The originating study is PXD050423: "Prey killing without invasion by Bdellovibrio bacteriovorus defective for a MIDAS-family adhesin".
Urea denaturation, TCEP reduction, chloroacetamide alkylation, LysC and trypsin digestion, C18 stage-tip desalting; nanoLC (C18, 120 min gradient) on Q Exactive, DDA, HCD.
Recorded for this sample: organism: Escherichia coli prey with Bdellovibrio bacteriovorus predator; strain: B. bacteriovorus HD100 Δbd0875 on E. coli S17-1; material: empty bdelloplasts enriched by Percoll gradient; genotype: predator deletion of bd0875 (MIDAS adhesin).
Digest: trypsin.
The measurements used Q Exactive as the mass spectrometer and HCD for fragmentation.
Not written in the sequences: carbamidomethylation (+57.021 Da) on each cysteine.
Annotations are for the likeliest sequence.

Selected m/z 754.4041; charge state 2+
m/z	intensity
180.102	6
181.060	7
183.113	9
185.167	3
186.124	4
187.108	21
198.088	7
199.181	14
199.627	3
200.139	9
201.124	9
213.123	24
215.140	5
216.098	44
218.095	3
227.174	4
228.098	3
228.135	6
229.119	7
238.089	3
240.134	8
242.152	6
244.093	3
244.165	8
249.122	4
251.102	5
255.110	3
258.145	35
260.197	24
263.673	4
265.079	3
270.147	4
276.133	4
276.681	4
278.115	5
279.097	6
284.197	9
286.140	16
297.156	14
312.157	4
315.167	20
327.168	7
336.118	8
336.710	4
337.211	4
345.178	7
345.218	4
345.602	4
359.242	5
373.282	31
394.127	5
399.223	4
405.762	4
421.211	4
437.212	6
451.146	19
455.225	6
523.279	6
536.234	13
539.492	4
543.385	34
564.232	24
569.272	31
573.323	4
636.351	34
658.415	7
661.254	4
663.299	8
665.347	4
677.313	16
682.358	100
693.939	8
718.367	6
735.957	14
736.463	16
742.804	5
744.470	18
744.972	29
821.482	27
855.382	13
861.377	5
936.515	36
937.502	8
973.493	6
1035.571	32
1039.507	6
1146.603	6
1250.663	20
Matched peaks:
260.20 y2
373.28 y3
543.39 y5
658.42 y6
821.48 y7
936.52 y8
1035.57 y9
1250.66 y11
258.15 b3
345.18 b4
1146.60 y10-NH3
573.32 y10-H2O^2
240.13 b3-H2O
327.17 b4-H2O
455.23 b5-H2O
284.20 internal GII
286.14 internal DGI
297.16 internal VSQ-H2O
315.17 internal VSQ
336.12 internal YDG
394.13 internal DYD
399.22 internal DGII
451.15 internal DYDG
First choice: SAVSQVDYDGIILK
Confidence in the match: firm
PTMs: none
Molecular formula: C67H110N16O23
Monoisotopic mass: 1506.7930 Da
Error: +0.4 ppm
Bond coverage: 9 of 13
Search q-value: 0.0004
Precursor neutral mass: 1506.794 Da
Termini: one end was not made by the enzyme
Residues whose order the peaks leave open: S1-V3, G10-I11, L13-K14